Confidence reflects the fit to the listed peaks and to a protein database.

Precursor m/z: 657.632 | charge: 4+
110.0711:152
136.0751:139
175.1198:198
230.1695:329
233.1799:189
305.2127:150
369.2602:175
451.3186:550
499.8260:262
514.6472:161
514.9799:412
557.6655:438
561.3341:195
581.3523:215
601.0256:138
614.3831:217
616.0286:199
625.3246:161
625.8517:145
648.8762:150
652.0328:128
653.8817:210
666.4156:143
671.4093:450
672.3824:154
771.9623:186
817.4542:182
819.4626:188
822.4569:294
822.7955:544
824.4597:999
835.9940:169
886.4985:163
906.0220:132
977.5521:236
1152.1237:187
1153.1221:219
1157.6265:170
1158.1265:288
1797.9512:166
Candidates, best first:
1) [TMTpro]-K[TMTpro]K[TMTpro]EEDQASQGYK[TMTpro]	99%
Explained intensity: 35% | Backbone bonds with an ion: 7 of 11 | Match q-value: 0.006 | From protein: Rho GTPase-activating protein 35 (ARHGAP35, Q9NRY4) | Organism: Homo sapiens | Neutral mass: 2626.499 Da | Residues the ladder does not order: K2-D5, S8-Q9
Assignments: 136.0751 = imm Y, 305.2127 = intact tag, 369.2602 = b1^2, 451.3186 = y1, 514.9799 = b5^3, 557.6655 = b6^3, 581.3523 = b7^3, 614.3831 = y2, 671.4093 = y3, 771.9623 = b5^2, 835.9940 = b6^2, 886.4985 = y5, 906.0220 = b8-H2O^2

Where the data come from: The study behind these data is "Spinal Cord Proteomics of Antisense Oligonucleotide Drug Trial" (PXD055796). organism=Homo sapiens. Experimental condition: run type: fraction series; material: spinal cord tissue; extract: high-pH reversed-phase peptide fraction; fraction: 05. Digested with trypsin. The peptide ions were fragmented by HCD; the mass spectrometer was Orbitrap Astral.